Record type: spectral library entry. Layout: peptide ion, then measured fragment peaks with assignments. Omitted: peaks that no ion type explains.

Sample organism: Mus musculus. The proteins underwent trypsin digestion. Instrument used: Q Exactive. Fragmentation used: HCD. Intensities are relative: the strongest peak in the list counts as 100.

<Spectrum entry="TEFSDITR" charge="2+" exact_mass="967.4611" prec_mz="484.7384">
<mz>203.102 738.377 231.096 591.309 389.250 120.081 175.119 504.277 259.139 350.134 276.166 867.419 720.365 207.113 721.357 332.123 158.093 213.087 849.408 235.107 487.250 372.223 215.138 573.294</mz>
<abundance>100 81 45 42 38 35 23 14 11 10 10 6 5 4 4 4 3 3 3 3 2 2 2 2</abundance>
<annotation>"a_2" "y_6" "b_2" "y_5" "y_3" "imm F" "y_1" "y_4" "y_2-NH3" "int. FSD" "y_2" "y_7" "y_6-H2O" "int. FS-CO" "y_6-NH3" "int. FSD-H2O" "y_1-NH3" "b_2-H2O" "y_7-H2O" "int. FS" "y_4-NH3" "y_3-NH3" "int. IT" "y_5-H2O"</annotation>
</Spectrum>
Match confidence: confident, 99%